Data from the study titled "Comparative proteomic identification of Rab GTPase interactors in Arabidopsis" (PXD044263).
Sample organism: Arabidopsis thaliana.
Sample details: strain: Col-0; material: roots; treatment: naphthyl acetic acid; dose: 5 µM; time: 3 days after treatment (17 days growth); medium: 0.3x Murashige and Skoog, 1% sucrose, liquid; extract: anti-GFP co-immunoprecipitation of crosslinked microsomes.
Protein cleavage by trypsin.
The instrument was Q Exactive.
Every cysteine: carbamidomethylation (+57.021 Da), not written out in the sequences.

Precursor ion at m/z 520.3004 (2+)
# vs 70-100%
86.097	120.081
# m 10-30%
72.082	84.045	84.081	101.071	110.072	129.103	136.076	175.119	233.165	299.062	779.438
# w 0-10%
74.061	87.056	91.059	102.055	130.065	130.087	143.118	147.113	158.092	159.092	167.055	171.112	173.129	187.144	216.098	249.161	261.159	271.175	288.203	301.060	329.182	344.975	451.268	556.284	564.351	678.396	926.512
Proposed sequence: LFTNLYIR, 99%
Formula: C50H78N12O12; Precursor error: +0.0 ppm; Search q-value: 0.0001
Fragment matches: 175.119: y_1 +R | 288.203: y_2 +I | 451.268: y_3 +Y | 564.351: y_4 +L | 678.396: y_5 +N | 779.438: y_6 +T | 926.512: y_7 +F | 261.159: b_2 +LF | 158.092: y_1-NH3 | 271.175: y_2-NH3 | 233.165: a_2 | 216.098: int(TN) | 329.182: int(TNL) | 74.061: imm(T) | 86.097: imm(L/I) | 87.056: imm(N) | 120.081: imm(F) | 136.076: imm(Y)